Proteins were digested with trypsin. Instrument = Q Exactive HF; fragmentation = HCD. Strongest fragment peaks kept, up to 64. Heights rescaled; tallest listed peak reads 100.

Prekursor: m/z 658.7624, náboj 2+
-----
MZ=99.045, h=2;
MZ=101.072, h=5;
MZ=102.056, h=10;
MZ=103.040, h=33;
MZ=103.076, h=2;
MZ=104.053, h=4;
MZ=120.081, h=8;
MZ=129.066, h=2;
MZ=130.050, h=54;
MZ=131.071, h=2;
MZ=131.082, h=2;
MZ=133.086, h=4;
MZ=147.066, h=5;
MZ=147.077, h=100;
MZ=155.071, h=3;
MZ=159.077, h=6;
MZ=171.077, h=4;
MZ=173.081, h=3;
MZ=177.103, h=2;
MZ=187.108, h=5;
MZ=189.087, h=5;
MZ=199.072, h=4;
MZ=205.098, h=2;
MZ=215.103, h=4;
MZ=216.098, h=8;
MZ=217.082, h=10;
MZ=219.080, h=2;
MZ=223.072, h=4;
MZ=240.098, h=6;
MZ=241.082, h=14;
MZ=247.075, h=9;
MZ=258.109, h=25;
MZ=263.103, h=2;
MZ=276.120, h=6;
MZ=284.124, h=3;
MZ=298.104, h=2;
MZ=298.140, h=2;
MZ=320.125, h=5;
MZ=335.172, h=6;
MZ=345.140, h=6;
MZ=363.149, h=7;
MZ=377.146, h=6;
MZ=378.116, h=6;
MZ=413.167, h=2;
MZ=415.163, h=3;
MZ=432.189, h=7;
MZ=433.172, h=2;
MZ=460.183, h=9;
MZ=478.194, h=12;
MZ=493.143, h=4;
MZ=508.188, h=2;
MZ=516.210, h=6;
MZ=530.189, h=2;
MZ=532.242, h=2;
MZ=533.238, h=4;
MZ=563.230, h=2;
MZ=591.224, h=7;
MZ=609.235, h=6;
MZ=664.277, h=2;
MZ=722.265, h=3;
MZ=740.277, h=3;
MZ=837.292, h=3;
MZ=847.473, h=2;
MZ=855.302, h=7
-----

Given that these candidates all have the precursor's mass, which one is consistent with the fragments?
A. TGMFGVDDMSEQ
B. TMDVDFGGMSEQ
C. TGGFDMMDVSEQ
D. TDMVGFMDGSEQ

C, which is TGGFDMMDVSEQ.

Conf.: 99%
Peaks accounted for: 101.072 imm. Q; 102.056 imm. E; 104.053 imm. M; 120.081 imm. F; 129.066 y1-H2O; 130.050 y1-NH3; 131.082 a2; 147.077 y1; 159.077 b2; 177.103 int. GF-CO; 187.108 int. VS; 189.087 int. SE-CO; 199.072 int. SE-H2O; 205.098 int. GF; 215.103 int. DV; 216.098 b3; 217.082 int. SE; 219.080 int. DM-CO; 247.075 int. DM; 258.109 y2-H2O; 263.103 int. FD; 276.120 y2; 320.125 int. GFD; 345.140 y3-H2O; 363.149 y3; 377.146 int. GGFD; 378.116 int. DMM; 460.183 b5-H2O; 478.194 b5; 493.143 int. DMMD; 591.224 b6-H2O; 609.235 b6; 722.265 b7-H2O; 740.277 b7; 837.292 b8-H2O; 855.302 b8